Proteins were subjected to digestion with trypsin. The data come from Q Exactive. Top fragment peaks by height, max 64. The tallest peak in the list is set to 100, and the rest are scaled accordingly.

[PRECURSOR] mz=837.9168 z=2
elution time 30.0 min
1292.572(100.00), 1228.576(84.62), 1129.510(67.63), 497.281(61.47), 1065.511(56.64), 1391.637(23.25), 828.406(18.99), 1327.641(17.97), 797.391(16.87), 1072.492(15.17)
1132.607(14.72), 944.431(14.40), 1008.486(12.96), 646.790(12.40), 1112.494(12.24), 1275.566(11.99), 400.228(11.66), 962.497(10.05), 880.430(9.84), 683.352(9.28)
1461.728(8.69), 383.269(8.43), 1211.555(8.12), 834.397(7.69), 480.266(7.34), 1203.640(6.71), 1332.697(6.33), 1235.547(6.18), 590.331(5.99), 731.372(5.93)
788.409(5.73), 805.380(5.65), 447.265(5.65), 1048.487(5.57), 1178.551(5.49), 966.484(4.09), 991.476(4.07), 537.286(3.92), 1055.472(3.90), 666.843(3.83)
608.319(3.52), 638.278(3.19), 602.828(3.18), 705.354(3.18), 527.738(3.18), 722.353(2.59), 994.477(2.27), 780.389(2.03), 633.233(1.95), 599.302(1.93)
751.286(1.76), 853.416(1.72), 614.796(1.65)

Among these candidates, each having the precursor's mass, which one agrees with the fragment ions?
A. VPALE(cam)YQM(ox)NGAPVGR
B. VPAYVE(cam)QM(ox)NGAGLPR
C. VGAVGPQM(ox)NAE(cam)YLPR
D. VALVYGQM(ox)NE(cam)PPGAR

Which one? D, VALVYGQM(ox)NE(cam)PPGAR. Ion types: b and y; matched: 0 for A, 0 for B, 0 for C and 12 for D.

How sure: 0.90
Fragment annotation: 1292.572 y11, 1228.576 y11-CH4SO, 1129.510 y10, 497.281 y5, 1065.511 y10-CH4SO, 1391.637 y12, 1327.641 y12-CH4SO, 797.391 y7, 1072.492 y9, 944.431 y8, 1008.486 y9-CH4SO, 646.790 y11²⁺, 1112.494 y10-NH3, 1275.566 y11-NH3, 400.228 y4, 880.430 y8-CH4SO, 683.352 y6, 383.269 b4, 480.266 y5-NH3, 447.265 int(ALVY), 1178.551 b10, 1055.472 y9-NH3, 638.278 y11-NH3²⁺, 527.738 y9-H2O²⁺